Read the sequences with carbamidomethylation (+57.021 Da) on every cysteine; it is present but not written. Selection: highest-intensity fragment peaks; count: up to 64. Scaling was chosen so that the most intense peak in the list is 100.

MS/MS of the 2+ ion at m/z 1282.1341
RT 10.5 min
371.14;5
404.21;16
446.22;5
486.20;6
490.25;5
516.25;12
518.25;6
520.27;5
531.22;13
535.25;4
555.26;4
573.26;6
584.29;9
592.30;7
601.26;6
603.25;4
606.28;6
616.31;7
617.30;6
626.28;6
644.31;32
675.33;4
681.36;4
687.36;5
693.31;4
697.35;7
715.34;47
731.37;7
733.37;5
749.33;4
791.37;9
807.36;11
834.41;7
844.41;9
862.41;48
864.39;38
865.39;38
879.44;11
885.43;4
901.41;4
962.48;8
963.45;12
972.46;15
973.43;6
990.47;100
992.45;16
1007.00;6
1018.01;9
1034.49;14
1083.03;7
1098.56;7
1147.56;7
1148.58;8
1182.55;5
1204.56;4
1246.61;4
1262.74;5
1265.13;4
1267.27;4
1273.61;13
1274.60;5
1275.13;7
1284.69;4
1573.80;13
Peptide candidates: {"AGAAEMLAFQPDTIIAVGGGSAMDAAK": "confident, 99%"}
Molecular formula: C110H179N29O37S2; Intensity explained: 68%; Backbone bonds with an ion: 16 of 26; Organism: Acetivibrio thermocellus; Precursor neutral mass: 2562.254 Da; Order not shown by the fragments: G2-M6, P11-D12, T13-I14, D24-K27
Identified fragments: 404.21: y4, 531.22: b6, 535.25: y5, 606.28: y6, 616.31: a7, 626.28: b7-18, 644.31: b7, 681.36: y15^2, 693.31: y7, 697.35: b8-18, 715.34: b8, 807.36: y9, 834.41: a9, 844.41: b9-18, 862.41: b9, 864.39: y10, 865.39: y10 isotope, 962.48: a10, 963.45: y11, 972.46: b10-18, 973.43: b10-17, 990.47: b10, 1034.49: y12, 1147.56: y13, 1246.61: y26^2, 1273.61: prec-17^2, 1573.80: y17

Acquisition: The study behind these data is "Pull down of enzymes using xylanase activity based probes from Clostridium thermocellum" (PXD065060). organism=Acetivibrio thermocellus DSM 2360. Experimental condition: strain: DSM 2360; material: secretome; medium: MTC medium with cellobiose. Digested with trypsin. The mass spectrometer used for acquisition was timsTOF HT.